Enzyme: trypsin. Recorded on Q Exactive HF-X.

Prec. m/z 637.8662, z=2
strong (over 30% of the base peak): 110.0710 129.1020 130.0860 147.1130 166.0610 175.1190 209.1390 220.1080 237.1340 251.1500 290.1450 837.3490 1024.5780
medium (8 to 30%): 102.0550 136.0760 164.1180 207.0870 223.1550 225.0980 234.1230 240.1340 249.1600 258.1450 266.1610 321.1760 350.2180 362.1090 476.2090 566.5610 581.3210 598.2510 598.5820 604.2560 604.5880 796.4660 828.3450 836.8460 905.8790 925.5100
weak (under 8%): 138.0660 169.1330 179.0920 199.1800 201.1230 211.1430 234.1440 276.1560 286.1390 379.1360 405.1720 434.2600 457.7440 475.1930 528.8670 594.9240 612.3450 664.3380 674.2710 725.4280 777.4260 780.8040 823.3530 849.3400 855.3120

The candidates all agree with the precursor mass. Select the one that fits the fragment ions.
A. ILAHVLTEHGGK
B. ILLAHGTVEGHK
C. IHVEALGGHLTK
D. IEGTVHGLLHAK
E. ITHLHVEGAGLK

Answer: C
Matching b and y ions: 2 for A, 2 for B, 11 for C, 2 for D and 2 for E.

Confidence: 0.99
Assignments: immonium E (102.0550), immonium H (110.0710), y1-H2O (129.1020), y1-NH3 (130.0860), y1 (147.1130), a2 (223.1550), b2 (251.1500), b3 (350.2180), b9 2+ (457.7440), y11 2+ (581.3210), y6 (612.3450), y7 (725.4280), b8 (777.4260), y8 (796.4660), y9 (925.5100), y10 (1024.5780)